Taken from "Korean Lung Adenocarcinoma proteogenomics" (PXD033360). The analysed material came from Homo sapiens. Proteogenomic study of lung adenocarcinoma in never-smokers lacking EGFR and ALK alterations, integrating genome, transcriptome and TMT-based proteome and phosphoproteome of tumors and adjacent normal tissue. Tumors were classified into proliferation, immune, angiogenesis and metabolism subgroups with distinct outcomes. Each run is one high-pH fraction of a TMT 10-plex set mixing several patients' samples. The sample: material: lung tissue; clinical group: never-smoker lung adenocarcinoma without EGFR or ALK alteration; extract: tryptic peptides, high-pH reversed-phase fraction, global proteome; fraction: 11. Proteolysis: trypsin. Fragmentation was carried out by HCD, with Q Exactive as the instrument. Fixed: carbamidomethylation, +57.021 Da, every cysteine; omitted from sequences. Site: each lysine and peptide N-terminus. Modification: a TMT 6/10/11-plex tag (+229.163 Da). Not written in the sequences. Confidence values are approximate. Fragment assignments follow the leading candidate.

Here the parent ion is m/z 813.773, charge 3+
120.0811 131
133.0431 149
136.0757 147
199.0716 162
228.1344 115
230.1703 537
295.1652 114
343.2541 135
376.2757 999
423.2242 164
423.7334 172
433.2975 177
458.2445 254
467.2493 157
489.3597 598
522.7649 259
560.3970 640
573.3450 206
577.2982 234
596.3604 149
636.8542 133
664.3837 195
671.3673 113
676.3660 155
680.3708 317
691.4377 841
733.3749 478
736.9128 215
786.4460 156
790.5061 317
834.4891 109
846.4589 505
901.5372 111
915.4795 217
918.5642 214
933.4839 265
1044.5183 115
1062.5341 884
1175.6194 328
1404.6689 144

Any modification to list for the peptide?
Modifications to report: none.

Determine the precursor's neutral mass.
The expression (m/z − 1.00728) × 3 evaluates to 2438.297 Da.

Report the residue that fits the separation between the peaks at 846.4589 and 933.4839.
Gap: 87.0250 | Match: serine (S) | Residue mass: 87.0320

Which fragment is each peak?
133.0431 immonium C(cam)
228.1344 int VQ
230.1703 intact tag
343.2541 b1
376.2757 y1
458.2445 int VQVM
489.3597 y2
560.3970 y3
573.3450 b3
691.4377 y4
733.3749 b4
790.5061 y5
846.4589 b5
901.5372 y6-NH3
915.4795 b6-H2O
918.5642 y6
933.4839 b6
1044.5183 b7-H2O
1062.5341 b7
1175.6194 b8
1404.6689 b10-H2O

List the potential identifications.
ITECLSELCSVQVMALK
Assignment confidence: firm, 99%

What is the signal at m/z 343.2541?
Identity of m/z 343.2541: b1 - the first residue (I), charge 1+.